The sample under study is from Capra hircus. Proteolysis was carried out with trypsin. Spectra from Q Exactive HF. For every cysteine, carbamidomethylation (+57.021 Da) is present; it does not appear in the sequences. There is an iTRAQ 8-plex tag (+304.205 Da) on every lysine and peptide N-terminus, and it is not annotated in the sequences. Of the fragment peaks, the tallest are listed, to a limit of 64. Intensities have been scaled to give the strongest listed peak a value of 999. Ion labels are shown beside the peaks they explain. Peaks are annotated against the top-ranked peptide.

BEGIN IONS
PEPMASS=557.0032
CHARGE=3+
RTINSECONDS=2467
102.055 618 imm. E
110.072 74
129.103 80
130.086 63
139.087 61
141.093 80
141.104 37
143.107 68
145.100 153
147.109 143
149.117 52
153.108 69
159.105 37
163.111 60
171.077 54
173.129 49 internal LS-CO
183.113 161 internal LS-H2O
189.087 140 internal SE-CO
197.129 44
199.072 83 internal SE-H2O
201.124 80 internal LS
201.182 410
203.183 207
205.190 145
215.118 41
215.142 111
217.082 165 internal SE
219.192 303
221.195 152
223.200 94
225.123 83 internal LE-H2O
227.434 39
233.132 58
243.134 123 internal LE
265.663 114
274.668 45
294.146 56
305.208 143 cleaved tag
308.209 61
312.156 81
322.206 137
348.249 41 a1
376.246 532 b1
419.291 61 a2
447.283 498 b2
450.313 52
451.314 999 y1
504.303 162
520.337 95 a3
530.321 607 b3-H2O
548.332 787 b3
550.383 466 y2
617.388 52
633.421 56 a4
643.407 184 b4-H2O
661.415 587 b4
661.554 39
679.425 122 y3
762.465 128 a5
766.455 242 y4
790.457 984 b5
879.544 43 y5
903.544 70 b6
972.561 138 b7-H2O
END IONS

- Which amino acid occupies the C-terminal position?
  K = lysine.

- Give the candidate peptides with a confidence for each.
  1. AATLELSEVK, 99%